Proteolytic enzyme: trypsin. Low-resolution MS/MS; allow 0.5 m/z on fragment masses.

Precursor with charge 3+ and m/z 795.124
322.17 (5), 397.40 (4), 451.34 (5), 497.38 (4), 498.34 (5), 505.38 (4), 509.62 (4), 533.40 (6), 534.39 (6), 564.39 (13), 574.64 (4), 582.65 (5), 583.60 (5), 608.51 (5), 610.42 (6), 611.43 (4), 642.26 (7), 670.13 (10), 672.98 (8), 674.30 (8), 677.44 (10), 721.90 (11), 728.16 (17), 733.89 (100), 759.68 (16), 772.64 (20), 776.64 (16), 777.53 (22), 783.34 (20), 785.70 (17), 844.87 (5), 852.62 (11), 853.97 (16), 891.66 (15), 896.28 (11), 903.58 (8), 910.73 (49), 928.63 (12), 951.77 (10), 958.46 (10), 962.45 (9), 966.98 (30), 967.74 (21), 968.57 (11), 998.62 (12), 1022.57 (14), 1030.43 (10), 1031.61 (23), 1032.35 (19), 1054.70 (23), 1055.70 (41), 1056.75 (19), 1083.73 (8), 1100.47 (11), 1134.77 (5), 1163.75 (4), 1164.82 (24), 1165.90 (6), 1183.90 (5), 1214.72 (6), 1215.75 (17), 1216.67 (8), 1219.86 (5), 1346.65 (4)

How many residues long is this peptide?
It has 21 residues.

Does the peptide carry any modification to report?
Yes. To be listed: a heavy SILAC label on K10 and a heavy SILAC label on K21.

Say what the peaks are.
777.53: y7, 891.66: y8 +N, 1164.82: y11 +GTD, 853.97: y15^2, 910.73: y16^2 +L, 966.98: y17^2 +I, 1031.61: y18^2 +E, 1100.47: y19^2 +H, 733.89: y19^3, 322.17: b3 +IAH, 451.34: b4 +E, 564.39: b5 +I, 677.44: b6 +L, 1083.73: b9 +EYN, 1219.86: b10 +K(+8), 610.42: b10^2, 1030.43: b18^2, 759.68: y7-H2O, 1055.70: a9, 1165.90: y11+i

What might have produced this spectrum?
IAHEILEYNK(+8)GTDNLILLGIK(+8) (prob. 99%)

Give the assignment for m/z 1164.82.
You are looking at y11 at m/z 1164.82, which corresponds to the last 11 residues (GTDNLILLGIK), charge 1+.

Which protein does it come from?
Bifunctional protein PyrR (pyrR, A6QG99), residues 19 to 39.

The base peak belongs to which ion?
That peak, m/z 733.89, is y19^3: the last 19 residues (HEILEYNKGTDNLILLGIK), charge 3+.

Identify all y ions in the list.
y7, y8, y11, y15, y16, y17, y18 and y19.